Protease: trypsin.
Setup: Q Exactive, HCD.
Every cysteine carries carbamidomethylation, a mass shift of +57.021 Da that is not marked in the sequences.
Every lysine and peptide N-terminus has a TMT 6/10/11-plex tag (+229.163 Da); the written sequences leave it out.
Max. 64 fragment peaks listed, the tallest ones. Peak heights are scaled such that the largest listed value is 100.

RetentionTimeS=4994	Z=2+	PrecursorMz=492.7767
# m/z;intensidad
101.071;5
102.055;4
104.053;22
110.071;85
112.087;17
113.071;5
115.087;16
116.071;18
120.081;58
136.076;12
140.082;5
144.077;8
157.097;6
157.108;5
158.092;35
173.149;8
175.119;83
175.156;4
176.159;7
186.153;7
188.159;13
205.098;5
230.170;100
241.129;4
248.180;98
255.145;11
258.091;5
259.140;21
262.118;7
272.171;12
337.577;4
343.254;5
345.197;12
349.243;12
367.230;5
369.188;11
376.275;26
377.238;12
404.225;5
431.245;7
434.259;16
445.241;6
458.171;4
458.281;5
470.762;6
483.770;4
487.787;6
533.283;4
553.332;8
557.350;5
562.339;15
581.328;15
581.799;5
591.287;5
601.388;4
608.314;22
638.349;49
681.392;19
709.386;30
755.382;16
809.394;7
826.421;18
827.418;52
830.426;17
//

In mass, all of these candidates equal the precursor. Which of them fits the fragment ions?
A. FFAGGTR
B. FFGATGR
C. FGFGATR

C
In terms of matched b and y ions, the counts are 4 for A, 5 for B and 8 for C.

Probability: 98%
Peak labels:
| m/z | ion |
|---|---|
| 112.09 | R-NH3 immonium |
| 120.08 | F immonium |
| 157.11 | y1-H2O |
| 158.09 | y1-NH3 |
| 175.12 | y1 |
| 230.17 | cleaved tag |
| 259.14 | y2-NH3 |
| 262.12 | GFG internal |
| 349.24 | a1 |
| 377.24 | b1 |
| 404.23 | y4 |
| 434.26 | b2 |
| 483.77 | prec-H2O++ |
| 533.28 | y5-H2O |
| 553.33 | a3 |
| 581.33 | b3 |
| 591.29 | y6-NH3 |
| 608.31 | y6 |
| 638.35 | b4 |
| 681.39 | a5 |
| 709.39 | b5 |